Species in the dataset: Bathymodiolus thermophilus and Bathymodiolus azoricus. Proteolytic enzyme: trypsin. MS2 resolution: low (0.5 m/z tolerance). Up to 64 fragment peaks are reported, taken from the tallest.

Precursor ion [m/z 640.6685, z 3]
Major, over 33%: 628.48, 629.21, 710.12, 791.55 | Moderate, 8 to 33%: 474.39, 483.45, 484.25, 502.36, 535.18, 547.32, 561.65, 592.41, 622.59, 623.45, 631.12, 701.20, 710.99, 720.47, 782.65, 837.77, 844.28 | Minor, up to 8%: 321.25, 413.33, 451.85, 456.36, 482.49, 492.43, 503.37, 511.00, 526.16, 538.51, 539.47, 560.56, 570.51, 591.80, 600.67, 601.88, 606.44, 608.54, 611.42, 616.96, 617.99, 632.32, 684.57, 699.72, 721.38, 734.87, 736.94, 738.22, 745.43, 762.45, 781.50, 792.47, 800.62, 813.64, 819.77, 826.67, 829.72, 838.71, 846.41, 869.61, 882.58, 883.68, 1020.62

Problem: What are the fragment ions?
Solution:
321.25  y3 +SSK
606.44  y6 +ATL
720.47  y7 +N
791.55  y8 +A
1020.62  y10 +TQ
511.00  y10++
561.65  y11++ +T
617.99  y12++ +L
710.12  y14++ +PS
502.36  b5
844.28  b17++
701.20  y14-H2O++
837.77  y17-H2O++
413.33  b4-H2O
484.25  b5-H2O
781.50  b8-H2O
882.58  b9-H2O
474.39  a5
503.37  b5 M+1
721.38  y7 M+1
792.47  y8 M+1

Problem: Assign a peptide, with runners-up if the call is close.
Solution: {"IDTTAPSLTTQANATLSSK": "almost certain"}

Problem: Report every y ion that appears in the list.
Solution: y3, y6, y7, y8, y10, y11, y12 and y14.